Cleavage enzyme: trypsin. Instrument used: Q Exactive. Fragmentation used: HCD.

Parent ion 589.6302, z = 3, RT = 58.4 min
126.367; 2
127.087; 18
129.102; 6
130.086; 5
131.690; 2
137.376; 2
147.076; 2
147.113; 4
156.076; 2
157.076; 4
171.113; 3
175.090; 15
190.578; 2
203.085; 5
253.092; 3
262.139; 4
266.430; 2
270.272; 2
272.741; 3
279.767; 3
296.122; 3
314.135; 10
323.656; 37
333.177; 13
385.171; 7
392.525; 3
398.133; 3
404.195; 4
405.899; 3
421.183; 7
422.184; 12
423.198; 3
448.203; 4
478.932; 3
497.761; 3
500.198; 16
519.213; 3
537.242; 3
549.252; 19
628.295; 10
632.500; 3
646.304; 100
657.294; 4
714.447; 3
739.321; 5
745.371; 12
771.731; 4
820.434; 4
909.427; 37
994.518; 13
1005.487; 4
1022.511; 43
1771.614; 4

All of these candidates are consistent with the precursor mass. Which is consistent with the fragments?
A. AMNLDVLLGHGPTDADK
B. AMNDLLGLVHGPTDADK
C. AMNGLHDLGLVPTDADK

Answer: C (AMNGLHDLGLVPTDADK).

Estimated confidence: almost certain
Ion assignments:
646.30: y6
1022.51: b10
323.66: y6^2+
909.43: b9
549.25: y5
500.20: int. PTDAD
175.09: a2
333.18: y3
994.52: a10
745.37: y7
314.14: int. PTD
628.30: y6-H2O
385.17: int. PTDA
129.10: y1-H2O
203.09: b2
739.32: b7
130.09: y1-NH3
448.20: y4
262.14: y2
147.11: y1
1005.49: b10-NH3
171.11: int. GL
296.12: int. PTD-H2O
423.20: int. GLHD
253.09: int. HD